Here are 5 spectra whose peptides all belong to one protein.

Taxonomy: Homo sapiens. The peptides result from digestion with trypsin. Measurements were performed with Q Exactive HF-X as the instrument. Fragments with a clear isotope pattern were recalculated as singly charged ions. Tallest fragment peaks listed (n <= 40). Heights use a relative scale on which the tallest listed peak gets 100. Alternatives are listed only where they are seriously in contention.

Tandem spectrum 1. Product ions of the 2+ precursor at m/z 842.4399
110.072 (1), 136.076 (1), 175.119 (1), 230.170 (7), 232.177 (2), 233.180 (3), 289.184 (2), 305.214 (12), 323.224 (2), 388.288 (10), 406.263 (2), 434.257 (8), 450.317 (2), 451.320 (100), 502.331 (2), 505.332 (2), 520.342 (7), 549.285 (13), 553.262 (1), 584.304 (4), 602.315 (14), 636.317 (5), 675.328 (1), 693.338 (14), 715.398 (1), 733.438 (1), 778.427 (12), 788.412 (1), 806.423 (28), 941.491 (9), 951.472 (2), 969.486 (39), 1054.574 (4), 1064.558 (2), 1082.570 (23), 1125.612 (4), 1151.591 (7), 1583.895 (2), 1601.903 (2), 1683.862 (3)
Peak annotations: 451.320 -> y1, 969.486 -> b6, 806.423 -> b5, 1082.570 -> b7, 602.315 -> y2, 693.338 -> b4, 549.285 -> b2, 778.427 -> a5, 305.214 -> whole tag, 941.491 -> a6, 434.257 -> b1, 636.317 -> b3, 584.304 -> y2-H2O, 1054.574 -> a7, 951.472 -> b6-H2O, 406.263 -> a1, 1064.558 -> b7-H2O, 788.412 -> b5-H2O, 715.398 -> y3, 675.328 -> b4-H2O, 136.076 -> immonium Y
Call: (tmtpro)-EDSGLYIC(triox)K(tmtpro)
Confidence: 90%
Not ruled out: n/a

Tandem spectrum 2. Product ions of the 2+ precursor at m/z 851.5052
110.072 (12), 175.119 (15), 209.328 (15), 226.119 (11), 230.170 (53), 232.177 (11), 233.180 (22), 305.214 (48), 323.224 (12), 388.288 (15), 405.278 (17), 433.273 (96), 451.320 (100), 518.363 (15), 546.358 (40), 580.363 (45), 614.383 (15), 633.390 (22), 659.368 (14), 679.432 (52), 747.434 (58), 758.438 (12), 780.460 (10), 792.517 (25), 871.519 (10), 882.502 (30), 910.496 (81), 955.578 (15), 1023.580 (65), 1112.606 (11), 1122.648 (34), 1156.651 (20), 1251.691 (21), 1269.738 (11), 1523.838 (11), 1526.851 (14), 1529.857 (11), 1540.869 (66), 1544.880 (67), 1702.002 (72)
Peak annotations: 451.320 -> y1, 433.273 -> b1, 910.496 -> b5, 1702.002 -> prec, 1023.580 -> b6, 747.434 -> b4, 679.432 -> y3, 305.214 -> whole tag, 580.363 -> y2, 546.358 -> b2, 1122.648 -> b7, 882.502 -> a5, 792.517 -> y4, 633.390 -> b3, 1251.691 -> b8, 1156.651 -> y7, 405.278 -> a1, 518.363 -> a2, 955.578 -> y5, 1269.738 -> y8
Call: (tmtpro)-QISNYIVEK(tmtpro)
Confidence: 99%
Not ruled out: n/a

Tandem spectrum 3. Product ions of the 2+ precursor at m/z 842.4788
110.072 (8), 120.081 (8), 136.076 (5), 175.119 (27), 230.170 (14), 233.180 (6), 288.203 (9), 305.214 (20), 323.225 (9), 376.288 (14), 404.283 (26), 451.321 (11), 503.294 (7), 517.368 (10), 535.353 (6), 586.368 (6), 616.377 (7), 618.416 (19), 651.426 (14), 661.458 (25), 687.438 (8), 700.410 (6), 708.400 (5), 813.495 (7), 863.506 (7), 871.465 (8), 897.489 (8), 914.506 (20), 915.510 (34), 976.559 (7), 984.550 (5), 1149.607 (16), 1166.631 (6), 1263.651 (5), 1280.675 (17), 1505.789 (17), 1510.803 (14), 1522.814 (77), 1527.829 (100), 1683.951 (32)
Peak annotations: 1683.951 -> prec, 175.119 -> y1, 404.283 -> b1, 305.214 -> whole tag, 1280.675 -> y10, 1149.607 -> y9-NH3, 376.288 -> a1, 288.203 -> y2, 871.465 -> b4, 813.495 -> y7, 976.559 -> y8, 1166.631 -> y9, 700.410 -> y6, 586.368 -> y5, 984.550 -> b5, 708.400 -> b3, 136.076 -> immonium Y, 1263.651 -> y10-NH3
Call: (tmtpro)-VNW(kyn)YLNGQLIR
Confidence: 90%
Not ruled out: n/a

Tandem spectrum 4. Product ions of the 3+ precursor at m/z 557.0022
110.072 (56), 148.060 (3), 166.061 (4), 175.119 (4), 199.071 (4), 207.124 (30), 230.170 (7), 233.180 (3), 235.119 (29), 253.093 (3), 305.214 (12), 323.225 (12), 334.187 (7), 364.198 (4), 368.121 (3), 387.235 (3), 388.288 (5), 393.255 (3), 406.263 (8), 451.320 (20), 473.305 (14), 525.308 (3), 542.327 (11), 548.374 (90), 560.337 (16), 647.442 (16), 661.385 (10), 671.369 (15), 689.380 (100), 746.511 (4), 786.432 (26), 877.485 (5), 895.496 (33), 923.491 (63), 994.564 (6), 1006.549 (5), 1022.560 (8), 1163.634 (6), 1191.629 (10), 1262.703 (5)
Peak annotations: 689.380 -> b4, 548.374 -> y2, 923.491 -> b6, 110.072 -> immonium H, 895.496 -> a6, 207.124 -> internal-PH-CO, 235.119 -> internal-PH, 786.432 -> b5, 451.320 -> y1, 647.442 -> y3, 560.337 -> b3, 671.369 -> b4-H2O, 473.305 -> b2, 305.214 -> whole tag, 542.327 -> b3-H2O, 661.385 -> a4, 1022.560 -> b7, 334.187 -> internal-PHV, 994.564 -> a7, 746.511 -> y4
Call: (tmtpro)-PASEPHVVPK(tmtpro)
Confidence: 99%
Not ruled out: n/a

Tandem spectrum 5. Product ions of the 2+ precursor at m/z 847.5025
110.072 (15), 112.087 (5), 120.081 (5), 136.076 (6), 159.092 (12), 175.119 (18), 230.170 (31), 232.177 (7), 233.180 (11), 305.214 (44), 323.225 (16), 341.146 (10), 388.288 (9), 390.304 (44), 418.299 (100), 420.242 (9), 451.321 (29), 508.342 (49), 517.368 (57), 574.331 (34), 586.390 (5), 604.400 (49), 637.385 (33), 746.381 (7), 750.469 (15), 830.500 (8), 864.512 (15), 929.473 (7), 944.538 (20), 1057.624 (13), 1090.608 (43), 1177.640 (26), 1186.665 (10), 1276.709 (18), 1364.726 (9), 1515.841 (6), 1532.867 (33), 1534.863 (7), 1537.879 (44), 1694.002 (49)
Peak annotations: 418.299 -> b1, 517.368 -> b2, 508.342 -> y2, 1694.002 -> prec, 604.400 -> b3, 305.214 -> whole tag, 390.304 -> a1, 1090.608 -> y7, 637.385 -> y3, 451.321 -> y1, 1177.640 -> y8, 944.538 -> b6, 1276.709 -> y9, 864.512 -> y5, 750.469 -> y4, 1057.624 -> b7, 1186.665 -> b8, 341.146 -> internal-PEN, 830.500 -> b5, 586.390 -> b3-H2O
Call: (tmtpro)-IVSPENIEGK(tmtpro)
Confidence: 99%
Not ruled out: n/a

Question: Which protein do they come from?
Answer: Titin (TTN, Q8WZ42).